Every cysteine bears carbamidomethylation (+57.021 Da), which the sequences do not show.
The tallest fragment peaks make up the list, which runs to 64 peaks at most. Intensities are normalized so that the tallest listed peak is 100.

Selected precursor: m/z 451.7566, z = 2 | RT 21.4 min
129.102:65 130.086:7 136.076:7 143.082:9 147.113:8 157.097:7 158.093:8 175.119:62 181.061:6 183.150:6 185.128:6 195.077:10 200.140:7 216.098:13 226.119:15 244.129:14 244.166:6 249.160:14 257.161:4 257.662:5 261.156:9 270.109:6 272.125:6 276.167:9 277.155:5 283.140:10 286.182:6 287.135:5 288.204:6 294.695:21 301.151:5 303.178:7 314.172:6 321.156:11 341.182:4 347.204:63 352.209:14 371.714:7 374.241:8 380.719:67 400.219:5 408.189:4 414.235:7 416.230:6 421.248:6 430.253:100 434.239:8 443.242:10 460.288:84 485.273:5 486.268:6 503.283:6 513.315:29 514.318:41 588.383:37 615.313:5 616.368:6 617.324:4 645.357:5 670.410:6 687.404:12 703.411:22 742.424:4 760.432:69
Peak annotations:
143.082	b1
158.093	y1-NH3
175.119	y1
185.128	int. IA
244.129	int. DK
276.167	y2
286.182	y5-NH3^2
287.135	a3
294.695	y5^2
301.151	int. GDK
347.204	y3
352.209	y6^2
371.714	y7-H2O^2
380.719	y7^2
414.235	int. GDKI
443.242	prec-NH3^2
460.288	y4
588.383	y5
703.411	y6
742.424	y7-H2O
760.432	y7
Leading candidate: [Carbamyl]-VGDKIATR 99%
Modifications: carbamylation on the N-terminus; Chemical formula: C37H67N13O13; Intensity explained: 51%; Neutral mass: 901.499 Da; Stretches of unproven order: none

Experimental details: The sample analysed here came from Homo sapiens. Sample details: clinical group: histologically normal; time: fetal; material: ovary; extract: basic reversed-phase peptide fractionation; method: basic reversed-phase fractionation, LTQ Orbitrap Elite; fraction: 21. The digest was prepared with trypsin. The experiment used HCD for fragmentation.